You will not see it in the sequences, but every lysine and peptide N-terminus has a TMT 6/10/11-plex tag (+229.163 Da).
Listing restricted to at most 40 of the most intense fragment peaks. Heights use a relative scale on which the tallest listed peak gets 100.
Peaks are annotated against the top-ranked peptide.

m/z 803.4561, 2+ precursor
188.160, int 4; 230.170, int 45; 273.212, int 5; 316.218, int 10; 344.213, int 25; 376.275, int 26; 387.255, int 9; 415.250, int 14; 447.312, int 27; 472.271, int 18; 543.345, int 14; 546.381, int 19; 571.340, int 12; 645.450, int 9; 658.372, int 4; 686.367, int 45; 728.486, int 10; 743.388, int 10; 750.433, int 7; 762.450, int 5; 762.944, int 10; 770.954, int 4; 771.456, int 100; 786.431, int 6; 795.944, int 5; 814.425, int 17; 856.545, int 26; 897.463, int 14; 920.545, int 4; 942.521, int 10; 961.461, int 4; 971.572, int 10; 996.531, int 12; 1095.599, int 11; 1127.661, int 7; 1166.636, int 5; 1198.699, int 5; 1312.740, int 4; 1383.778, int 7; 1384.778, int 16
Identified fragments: 376.275 [y1 +K], 447.312 [y2 +A], 546.381 [y3 +V], 645.450 [y4 +V], 920.545 [y7 +GAM[+15.9949]], 344.213 [b1 +N], 415.250 [b2 +A], 472.271 [b3 +G], 571.340 [b4 +V], 686.367 [b5 +D], 743.388 [b6 +G], 814.425 [b7 +A], 961.461 [b8 +M[+15.9949]], 728.486 [y5-CH4SO], 856.545 [y7-CH4SO], 971.572 [y8-CH4SO], 1127.661 [y10-CH4SO], 1198.699 [y11-CH4SO], 897.463 [b8-CH4SO], 996.531 [b9-CH4SO], 1095.599 [b10-CH4SO], 1166.636 [b11-CH4SO], 316.218 [a1], 387.255 [a2], 543.345 [a4], 658.372 [a5], 786.431 [a7], 771.456 [prec-CH4SO²⁺], 230.170 [intact tag]
Plausible peptides:
#1 NAGVDGAM[+15.9949]VVAK | 99%
Elemental formula: C63[13C]8H122N16[15N]2O21S
Theoretical neutral mass: 1604.8962 Da
Precursor error: +0.9 ppm
Cleavages seen: 11 of 11
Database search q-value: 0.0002
Precursor neutral mass: 1604.898 Da
Order taken from the database: none

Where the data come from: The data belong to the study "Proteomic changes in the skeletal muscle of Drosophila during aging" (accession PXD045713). The sample is from Drosophila melanogaster. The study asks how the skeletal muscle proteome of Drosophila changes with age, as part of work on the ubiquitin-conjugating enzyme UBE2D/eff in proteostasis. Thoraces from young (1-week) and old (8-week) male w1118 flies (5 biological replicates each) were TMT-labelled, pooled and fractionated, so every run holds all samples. Sample details: run type: fraction series; strain: w1118; material: thorax (skeletal muscle), male; mixed conditions: age 1 week and 8 weeks; fraction: 14. Proteolysis: trypsin. Fragment spectra were generated by HCD and measured on Orbitrap Fusion.